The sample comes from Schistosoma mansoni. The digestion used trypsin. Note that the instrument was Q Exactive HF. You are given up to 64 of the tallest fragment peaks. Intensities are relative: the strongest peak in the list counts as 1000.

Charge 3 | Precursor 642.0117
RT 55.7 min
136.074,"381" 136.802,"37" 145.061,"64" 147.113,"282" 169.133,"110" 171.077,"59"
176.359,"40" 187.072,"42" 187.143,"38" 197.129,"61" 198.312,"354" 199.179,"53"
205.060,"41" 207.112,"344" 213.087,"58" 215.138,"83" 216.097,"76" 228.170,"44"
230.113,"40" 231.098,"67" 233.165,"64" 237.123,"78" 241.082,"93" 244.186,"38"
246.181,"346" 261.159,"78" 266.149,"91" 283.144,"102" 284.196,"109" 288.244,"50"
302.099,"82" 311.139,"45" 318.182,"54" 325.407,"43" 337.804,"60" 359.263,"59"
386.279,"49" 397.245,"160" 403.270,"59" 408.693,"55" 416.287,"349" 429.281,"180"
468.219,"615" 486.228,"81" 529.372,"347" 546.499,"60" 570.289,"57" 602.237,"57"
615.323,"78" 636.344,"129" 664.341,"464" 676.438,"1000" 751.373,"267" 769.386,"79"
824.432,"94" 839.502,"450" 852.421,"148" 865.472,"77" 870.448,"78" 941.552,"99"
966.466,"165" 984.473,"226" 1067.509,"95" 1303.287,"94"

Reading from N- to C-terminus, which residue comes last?
Lysine [K].

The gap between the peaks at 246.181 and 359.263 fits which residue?
The gap amounts to 113.082; the matching residue is leucine or isoleucine (L/I) at residue mass 113.084.

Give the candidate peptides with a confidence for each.
EEARPVSTNTYFLGIVK
Estimated probability: 0.99
Not ruled out: -

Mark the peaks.
y1 +K (147.113) | y2 +V (246.181) | y3 +I (359.263) | y4 +G (416.287) | y5 +L (529.372) | y6 +F (676.438) | y7 +Y (839.502) | b4 (486.228) | b7 +PVS (769.386) | b9 +TN (984.473) | y2-H2O (228.170) | b2-H2O (241.082) | b4-H2O (468.219) | b6-H2O (664.341) | b7-H2O (751.373) | b8-H2O (852.421) | b9-H2O (966.466) | b10-H2O (1067.509) | a2 (231.098) | int PV-CO (169.133) | int PV (197.129) | int TN (216.097) | int FL-CO (233.165) | int FL (261.159) | int YF-CO (283.144) | int LGI (284.196) | int YF (311.139) | int FLG (318.182) | immonium Y (136.074)

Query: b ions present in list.
b4, b7 and b9.

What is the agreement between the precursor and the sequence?
The calculated m/z comes out at 642.0107, for an error of +1.6 ppm.